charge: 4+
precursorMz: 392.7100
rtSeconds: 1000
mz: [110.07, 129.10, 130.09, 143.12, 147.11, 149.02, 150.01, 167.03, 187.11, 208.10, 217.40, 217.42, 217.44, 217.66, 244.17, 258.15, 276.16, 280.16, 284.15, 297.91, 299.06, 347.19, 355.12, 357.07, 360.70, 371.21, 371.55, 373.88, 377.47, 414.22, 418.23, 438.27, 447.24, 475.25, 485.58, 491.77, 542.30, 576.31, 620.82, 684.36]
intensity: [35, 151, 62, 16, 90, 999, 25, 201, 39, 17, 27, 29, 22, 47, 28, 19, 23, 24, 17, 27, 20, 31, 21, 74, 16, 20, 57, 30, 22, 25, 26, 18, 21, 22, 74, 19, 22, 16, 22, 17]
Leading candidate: IDVHRKENTGAAEK
Chance of being right: 99%
Runners-up: none in contention
Chemical formula: C65H110N22O23; Precursor mass error: -0.3 ppm; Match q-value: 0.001; Protein match: Insulin-like growth factor 2 mRNA-binding protein 3 (Igf2bp3, Q9CPN8); Position in protein: 229-242; Species: Mus musculus; Measured neutral mass: 1566.811 Da; Order taken from the database: H4-N8
Peak labels:
147.11 y_1
276.16 y_2
347.19 y_3
418.23 y_4
475.25 y_5
576.31 y_6
620.82 y_11++
414.22 y_11+++
447.24 y_12+++
485.58 y_13+++
129.10 y_1-H2O
130.09 y_1-NH3
258.15 y_2-H2O
110.07 immonium H

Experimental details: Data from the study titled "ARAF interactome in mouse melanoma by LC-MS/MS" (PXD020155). Biological source: Mus musculus. The peptides come from proteins digested with trypsin. Precursors were fragmented using HCD; instrument: Q Exactive HF-X.